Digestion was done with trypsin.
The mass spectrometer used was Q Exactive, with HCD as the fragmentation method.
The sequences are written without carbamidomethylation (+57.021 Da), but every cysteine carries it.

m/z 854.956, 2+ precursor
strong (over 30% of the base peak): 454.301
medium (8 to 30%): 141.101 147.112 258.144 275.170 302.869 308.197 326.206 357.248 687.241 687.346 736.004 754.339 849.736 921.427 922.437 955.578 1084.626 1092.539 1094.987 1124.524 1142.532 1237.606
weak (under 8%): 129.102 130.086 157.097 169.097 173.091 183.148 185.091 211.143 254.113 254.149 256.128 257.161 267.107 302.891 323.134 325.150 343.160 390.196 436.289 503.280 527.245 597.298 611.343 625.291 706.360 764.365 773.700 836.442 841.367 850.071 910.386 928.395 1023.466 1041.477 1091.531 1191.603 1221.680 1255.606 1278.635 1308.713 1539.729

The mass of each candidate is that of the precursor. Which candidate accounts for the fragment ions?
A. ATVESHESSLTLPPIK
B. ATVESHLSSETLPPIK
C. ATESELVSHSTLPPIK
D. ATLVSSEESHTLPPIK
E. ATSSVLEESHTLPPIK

A, which is ATVESHESSLTLPPIK. Ion matches (b and y): 16 for A, 12 for B, 7 for C, 7 for D and 7 for E.

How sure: 0.99
Labelled peaks: y1 147.11, y3 357.25, y4 454.30, y9 955.58, y10 1084.63, y11 1221.68, y11^2+ 611.34, y12 1308.71, b2 173.09, b6 625.29, b7 754.34, b8 841.37, b9 928.40, b10 1041.48, b11 1142.53, b12 1255.61, y1-18 129.10, y1-17 130.09, y4-18 436.29, b3-18 254.15, b9-18 910.39, b10-18 1023.47, b11-18 1124.52, b12-18 1237.61, a6 597.30, internal LP-28 183.15, internal LP 211.14, internal HE 267.11, internal LPP 308.20